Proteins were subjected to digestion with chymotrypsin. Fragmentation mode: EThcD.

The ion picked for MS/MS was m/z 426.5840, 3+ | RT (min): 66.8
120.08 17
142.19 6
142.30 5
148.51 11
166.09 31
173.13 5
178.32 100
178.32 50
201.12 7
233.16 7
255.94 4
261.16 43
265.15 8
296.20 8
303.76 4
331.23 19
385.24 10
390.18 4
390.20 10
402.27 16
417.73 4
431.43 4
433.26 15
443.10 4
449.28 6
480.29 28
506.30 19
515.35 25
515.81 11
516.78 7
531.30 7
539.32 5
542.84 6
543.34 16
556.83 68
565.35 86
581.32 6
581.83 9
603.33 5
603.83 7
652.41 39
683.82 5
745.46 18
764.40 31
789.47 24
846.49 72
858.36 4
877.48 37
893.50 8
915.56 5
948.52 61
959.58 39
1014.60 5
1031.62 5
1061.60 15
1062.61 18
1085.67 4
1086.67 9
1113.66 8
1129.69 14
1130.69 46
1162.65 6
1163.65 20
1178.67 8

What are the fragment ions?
{"imm. F": 120.08, "y1": 166.09, "a2": 173.13, "b2": 201.12, "y2": 265.15, "b3-H2O": 296.20, "c3": 331.23, "b4": 385.24, "c4": 402.27, "z4": 433.26, "y4": 449.28, "c9^2+": 480.29, "y5": 506.30, "c5": 515.35, "c10^2+": 515.81, "z10^2+": 531.30, "y10^2+": 539.32, "b11^2+": 556.83, "c11^2+": 565.35, "z11^2+": 581.83, "c6": 652.41, "z7": 764.40, "c7": 789.47, "c8": 846.49, "z8": 877.48, "y8": 893.50, "z9": 948.52, "c9": 959.58, "z10": 1061.60, "z10+H": 1062.61, "c11": 1129.69, "z11": 1162.65, "z11+H": 1163.65, "y11": 1178.67}

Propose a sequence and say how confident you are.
{"VTIALHHGLAVF": "99%"}

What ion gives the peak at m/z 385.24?
Identity of m/z 385.24: b4 - the first 4 residues (VTIA), charge 1+.

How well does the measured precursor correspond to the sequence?
With a calculated m/z of 426.5837, the error comes to +0.8 ppm.